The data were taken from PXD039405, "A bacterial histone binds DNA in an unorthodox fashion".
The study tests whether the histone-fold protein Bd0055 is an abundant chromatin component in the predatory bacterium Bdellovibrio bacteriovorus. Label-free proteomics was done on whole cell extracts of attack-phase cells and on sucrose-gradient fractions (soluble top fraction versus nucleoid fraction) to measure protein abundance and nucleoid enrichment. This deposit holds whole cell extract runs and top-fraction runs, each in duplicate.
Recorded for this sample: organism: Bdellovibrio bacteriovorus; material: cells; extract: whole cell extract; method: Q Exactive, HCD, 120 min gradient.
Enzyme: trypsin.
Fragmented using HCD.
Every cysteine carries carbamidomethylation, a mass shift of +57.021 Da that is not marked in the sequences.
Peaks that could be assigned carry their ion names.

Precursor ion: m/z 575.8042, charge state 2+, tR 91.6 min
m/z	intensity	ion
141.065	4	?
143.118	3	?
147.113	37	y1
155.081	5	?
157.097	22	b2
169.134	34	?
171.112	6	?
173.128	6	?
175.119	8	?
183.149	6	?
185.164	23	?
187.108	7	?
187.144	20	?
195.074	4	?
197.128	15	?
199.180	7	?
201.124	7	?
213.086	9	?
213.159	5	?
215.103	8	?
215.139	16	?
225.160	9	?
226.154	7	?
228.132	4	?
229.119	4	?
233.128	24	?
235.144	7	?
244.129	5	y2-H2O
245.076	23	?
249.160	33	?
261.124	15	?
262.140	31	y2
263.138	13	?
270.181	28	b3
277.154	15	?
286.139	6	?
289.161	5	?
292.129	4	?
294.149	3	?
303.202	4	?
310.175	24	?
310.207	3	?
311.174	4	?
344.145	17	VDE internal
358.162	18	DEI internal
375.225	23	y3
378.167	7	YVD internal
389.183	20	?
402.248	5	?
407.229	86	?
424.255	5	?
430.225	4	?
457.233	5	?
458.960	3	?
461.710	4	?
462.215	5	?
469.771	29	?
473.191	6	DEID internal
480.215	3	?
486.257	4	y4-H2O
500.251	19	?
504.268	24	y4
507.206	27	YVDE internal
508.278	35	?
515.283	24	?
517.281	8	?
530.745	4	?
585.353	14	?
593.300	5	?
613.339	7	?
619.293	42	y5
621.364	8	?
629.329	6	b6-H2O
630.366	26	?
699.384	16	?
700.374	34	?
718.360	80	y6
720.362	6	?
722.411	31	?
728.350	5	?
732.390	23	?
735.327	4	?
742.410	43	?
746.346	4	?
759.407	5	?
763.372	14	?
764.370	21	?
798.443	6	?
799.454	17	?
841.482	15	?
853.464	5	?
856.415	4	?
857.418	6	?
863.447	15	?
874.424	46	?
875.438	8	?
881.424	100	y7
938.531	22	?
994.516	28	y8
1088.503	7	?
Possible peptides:
1. GVIYVDEIDK | high
PTMs: none | Molecular formula: C52H83N11O18 | Precursor mass error: +1.8 ppm | Explained intensity: 32% | Bond coverage: 8 of 9 | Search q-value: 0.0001 | Protein's organism: Bdellovibrio bacteriovorus | Precursor neutral mass: 1149.594 Da
Likely interfering peptide: KPYQLEDMTITPYK, charge 3, m/z 576.30; its peaks: b2 226.154; y2 310.175; y3 407.229; y4 508.278; y5 621.364; y6 722.411; b6 759.407